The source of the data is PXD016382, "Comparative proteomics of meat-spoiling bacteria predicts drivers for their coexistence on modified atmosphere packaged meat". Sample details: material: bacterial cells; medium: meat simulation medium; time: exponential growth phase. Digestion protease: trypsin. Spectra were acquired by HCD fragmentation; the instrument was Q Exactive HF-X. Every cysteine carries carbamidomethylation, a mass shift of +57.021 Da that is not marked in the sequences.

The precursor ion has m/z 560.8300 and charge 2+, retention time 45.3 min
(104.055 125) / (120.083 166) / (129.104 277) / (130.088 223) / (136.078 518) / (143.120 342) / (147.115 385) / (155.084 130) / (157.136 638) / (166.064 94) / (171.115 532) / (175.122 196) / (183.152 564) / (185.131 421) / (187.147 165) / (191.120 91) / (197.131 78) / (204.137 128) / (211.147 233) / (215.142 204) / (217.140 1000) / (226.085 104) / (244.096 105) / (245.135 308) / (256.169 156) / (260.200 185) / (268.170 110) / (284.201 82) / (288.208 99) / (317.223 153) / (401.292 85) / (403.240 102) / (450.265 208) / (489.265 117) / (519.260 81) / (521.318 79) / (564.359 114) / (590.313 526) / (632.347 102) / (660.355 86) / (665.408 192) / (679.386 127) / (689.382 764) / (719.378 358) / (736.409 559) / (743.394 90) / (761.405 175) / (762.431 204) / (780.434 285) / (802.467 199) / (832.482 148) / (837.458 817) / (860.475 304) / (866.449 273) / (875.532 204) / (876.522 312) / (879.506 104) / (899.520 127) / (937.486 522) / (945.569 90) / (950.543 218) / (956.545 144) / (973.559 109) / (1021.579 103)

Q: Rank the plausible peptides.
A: VAITGGTGFLGK
Confidence: 0.99
Could also be: nothing close

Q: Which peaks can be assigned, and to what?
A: 147.12 is y1, 204.14 is y2, 317.22 is y3, 521.32 is y5, 679.39 is y7, 736.41 is y8, 837.46 is y9, 950.54 is y10, 1021.58 is y11, 171.12 is b2, 284.20 is b3, 129.10 is y1-H2O, 130.09 is y1-NH3, 719.38 is y8-NH3, 899.52 is b10-H2O, 143.12 is a2, 120.08 is immonium F
Probably mixed in: AIAFSLNETR [z=2] - 175.12 is y1, 185.13 is b2, 256.17 is b3, 403.24 is b4, 519.26 is y4, 632.35 is y5, 866.45 is y7, 937.49 is y8